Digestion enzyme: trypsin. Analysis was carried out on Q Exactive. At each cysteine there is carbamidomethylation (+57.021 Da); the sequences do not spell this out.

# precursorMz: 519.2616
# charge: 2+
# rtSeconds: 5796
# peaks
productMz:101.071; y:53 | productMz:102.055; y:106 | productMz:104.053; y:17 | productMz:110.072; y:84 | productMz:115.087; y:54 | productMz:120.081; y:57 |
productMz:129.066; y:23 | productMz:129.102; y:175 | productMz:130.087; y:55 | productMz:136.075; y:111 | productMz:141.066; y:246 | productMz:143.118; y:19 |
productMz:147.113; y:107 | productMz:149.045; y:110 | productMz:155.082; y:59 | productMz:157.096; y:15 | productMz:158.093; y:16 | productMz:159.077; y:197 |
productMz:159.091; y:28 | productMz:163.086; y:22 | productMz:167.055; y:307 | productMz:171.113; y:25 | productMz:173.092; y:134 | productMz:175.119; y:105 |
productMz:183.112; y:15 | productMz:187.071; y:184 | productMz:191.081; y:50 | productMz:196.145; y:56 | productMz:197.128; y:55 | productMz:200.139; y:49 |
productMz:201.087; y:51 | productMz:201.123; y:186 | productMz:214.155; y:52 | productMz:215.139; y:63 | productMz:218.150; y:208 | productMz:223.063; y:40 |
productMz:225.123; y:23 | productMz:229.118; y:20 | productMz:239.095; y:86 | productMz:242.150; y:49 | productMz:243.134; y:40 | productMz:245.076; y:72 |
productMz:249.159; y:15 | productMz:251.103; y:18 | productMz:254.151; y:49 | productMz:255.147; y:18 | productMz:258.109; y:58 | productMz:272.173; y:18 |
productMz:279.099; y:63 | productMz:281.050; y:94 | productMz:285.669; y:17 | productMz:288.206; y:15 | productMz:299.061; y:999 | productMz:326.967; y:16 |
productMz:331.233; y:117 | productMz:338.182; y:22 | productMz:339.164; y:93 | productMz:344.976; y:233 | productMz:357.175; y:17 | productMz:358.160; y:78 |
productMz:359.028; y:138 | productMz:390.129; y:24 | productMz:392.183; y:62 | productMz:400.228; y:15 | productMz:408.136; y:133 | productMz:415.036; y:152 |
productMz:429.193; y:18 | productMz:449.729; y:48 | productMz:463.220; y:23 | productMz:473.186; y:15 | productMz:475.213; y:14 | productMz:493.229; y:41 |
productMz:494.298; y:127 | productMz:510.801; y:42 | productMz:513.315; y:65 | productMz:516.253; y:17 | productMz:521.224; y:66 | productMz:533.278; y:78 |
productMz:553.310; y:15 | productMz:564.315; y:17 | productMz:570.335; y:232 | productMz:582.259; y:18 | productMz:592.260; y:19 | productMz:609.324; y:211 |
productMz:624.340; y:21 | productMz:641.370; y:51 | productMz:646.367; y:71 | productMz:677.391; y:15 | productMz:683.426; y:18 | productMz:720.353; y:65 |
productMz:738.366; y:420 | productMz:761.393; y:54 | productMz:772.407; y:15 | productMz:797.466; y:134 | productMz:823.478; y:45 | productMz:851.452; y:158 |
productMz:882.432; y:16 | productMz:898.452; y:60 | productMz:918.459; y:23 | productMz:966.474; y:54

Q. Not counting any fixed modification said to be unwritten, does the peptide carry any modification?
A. None to report.

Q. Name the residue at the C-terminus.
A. Lysine (K)

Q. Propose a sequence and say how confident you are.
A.
  ADIEDYLAK (0.99)

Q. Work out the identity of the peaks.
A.
imm(E)	102.055
y1-H2O	129.102
y1-NH3	130.087
imm(Y)	136.075
y1	147.113
a2	159.077
b2	187.071
y2-H2O	200.139
y2-NH3	201.123
y2	218.150
y3	331.233
internal-DIE	358.160
internal-DYL	392.183
b4	429.193
internal-DYLA	463.220
internal-DIED	473.186
y4	494.298
internal-IEDY	521.224
y5	609.324
y6-H2O	720.353
y6	738.366
y7	851.452
y8	966.474

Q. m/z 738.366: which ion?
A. m/z 738.366, ion y6, the last 6 residues (EDYLAK), charge 1+.